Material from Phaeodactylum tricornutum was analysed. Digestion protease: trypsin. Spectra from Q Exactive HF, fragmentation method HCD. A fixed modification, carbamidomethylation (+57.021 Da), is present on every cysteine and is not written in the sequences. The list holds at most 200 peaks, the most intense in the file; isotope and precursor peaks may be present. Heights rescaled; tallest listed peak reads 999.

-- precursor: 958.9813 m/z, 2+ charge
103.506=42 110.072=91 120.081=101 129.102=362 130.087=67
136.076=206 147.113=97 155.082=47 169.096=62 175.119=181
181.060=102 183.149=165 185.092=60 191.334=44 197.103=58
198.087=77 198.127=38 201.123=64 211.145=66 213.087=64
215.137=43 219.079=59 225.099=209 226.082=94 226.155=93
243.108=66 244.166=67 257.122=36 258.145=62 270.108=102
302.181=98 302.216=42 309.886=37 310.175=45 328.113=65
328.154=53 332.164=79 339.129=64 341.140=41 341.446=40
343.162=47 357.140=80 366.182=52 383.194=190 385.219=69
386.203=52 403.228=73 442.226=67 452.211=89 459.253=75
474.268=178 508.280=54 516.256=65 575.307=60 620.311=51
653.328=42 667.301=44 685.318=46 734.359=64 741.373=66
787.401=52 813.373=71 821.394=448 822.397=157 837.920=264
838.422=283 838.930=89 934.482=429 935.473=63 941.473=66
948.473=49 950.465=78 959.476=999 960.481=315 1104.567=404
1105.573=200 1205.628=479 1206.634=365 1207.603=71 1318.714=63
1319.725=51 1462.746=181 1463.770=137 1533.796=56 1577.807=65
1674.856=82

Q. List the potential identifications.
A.
1) QNPN(deam)GSITGIISNSPNFR | secure, 98%

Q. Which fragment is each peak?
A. y1 = 175.12 | y5 = 620.31 | y6 = 734.36 | y7 = 821.39 | y8 = 934.48 | y10 = 1104.57 | y11 = 1205.63 | y12 = 1318.71 | y14 = 1462.75 | y15 = 1577.81 | y16 = 1674.86 | y16^2 = 837.92 | b2 = 243.11 | b8 = 813.37 | y4-NH3 = 516.26 | b2-H2O = 225.10 | b2-NH3 = 226.08 | precursor-NH3^2 = 950.47 | internal SP = 185.09 | internal SI = 201.12 | internal PN(deam) = 213.09 | internal IT = 215.14 | internal GSI = 258.15 | internal PN(deam)G = 270.11 | internal PN(deam)GS = 357.14 | imm. F = 120.08 | y7 iso1 = 822.40 | y16^2 iso1 = 838.42 | y16^2 iso2 = 838.93 | y10 iso1 = 1105.57 | y11 iso1 = 1206.63 | y12 iso1 = 1319.73

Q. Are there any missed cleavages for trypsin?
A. None.

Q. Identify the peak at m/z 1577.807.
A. The signal at m/z 1577.807 is annotated y15: the last 15 residues (NGSITGIISNSPNFR), charge 1+.

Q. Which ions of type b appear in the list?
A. b2 and b8.